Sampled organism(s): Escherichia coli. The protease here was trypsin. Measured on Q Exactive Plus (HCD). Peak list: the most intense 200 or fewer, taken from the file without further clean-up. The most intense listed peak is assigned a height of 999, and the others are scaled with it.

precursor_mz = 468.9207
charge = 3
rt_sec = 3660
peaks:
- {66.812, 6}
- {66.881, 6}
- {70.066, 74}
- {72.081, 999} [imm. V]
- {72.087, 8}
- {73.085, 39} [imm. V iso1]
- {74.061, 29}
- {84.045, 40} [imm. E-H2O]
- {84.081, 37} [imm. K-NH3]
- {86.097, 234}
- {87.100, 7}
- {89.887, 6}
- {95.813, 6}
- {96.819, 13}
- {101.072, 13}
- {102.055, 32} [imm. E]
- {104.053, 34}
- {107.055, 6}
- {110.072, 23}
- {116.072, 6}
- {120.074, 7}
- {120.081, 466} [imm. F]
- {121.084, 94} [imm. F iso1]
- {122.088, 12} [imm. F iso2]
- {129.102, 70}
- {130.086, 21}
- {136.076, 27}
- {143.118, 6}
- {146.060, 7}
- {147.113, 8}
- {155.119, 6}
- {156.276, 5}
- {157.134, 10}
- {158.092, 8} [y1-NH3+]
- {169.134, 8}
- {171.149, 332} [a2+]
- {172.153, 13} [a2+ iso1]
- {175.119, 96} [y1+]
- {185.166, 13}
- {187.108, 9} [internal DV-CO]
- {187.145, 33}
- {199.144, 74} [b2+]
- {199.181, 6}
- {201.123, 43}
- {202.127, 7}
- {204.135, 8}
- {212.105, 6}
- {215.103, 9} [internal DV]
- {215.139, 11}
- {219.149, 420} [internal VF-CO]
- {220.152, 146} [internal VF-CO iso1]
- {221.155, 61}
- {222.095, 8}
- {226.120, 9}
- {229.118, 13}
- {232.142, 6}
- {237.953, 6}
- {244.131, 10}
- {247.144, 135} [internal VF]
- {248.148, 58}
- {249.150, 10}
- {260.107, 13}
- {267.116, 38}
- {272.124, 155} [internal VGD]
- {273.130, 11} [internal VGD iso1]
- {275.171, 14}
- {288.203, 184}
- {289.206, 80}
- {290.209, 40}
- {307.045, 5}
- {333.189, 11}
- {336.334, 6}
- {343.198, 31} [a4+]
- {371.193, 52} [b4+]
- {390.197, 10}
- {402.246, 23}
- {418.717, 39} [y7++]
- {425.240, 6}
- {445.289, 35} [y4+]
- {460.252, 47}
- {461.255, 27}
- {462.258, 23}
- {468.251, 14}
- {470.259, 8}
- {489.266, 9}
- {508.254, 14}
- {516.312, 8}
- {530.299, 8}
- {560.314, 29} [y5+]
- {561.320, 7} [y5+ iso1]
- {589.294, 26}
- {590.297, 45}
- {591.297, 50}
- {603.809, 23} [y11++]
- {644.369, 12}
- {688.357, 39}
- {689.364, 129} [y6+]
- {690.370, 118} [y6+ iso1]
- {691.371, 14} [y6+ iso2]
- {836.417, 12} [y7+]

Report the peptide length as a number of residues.
13 residues.

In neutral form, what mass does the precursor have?
1403.740 Da; that is (m/z − 1.00728) times 3.

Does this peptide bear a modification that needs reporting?
None.

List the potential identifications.
VVGDVVFEDAAKR [almost certain, 99%]

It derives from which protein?
Bifunctional protein FolD (folD, Q8XCT6), residues 240 to 252.

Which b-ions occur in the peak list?
b2 and b4.